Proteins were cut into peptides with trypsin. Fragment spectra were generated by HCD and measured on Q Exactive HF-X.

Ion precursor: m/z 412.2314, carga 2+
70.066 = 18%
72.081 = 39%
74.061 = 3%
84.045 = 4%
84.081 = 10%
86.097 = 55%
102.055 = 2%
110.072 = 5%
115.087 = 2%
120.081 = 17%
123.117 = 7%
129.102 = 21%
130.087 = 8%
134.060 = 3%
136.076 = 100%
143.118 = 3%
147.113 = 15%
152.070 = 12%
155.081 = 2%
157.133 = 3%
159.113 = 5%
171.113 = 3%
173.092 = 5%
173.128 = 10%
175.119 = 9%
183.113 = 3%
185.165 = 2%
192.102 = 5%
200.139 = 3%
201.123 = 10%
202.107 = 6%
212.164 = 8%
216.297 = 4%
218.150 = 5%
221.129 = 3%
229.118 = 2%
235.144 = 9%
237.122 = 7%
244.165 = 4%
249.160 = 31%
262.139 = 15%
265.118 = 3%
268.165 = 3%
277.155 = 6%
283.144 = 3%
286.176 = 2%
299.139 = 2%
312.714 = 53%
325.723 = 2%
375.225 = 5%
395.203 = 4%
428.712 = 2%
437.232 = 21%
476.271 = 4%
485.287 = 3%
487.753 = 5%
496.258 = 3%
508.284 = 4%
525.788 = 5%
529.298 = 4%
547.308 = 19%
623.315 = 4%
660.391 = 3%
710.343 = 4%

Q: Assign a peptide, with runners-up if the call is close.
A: YLATIDK
P(correct): 0.99

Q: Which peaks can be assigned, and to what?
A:
- y1, 147.113
- y2, 262.139
- y3, 375.225
- y4, 476.271
- y5, 547.308
- y6, 660.391
- b2, 277.155
- y1-18, 129.102
- y1-17, 130.087
- y5-18, 529.298
- a2, 249.160
- internal AT-18, 155.081
- internal AT, 173.092
- internal ID-28, 201.123
- internal ID, 229.118
- internal LAT-18, 268.165
- internal LAT, 286.176
- T immonium, 74.061
- K-17 immonium, 84.081
- L/I immonium, 86.097
- Y immonium, 136.076

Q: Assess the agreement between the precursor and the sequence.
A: Expected m/z 412.2316; deviation -0.6 ppm.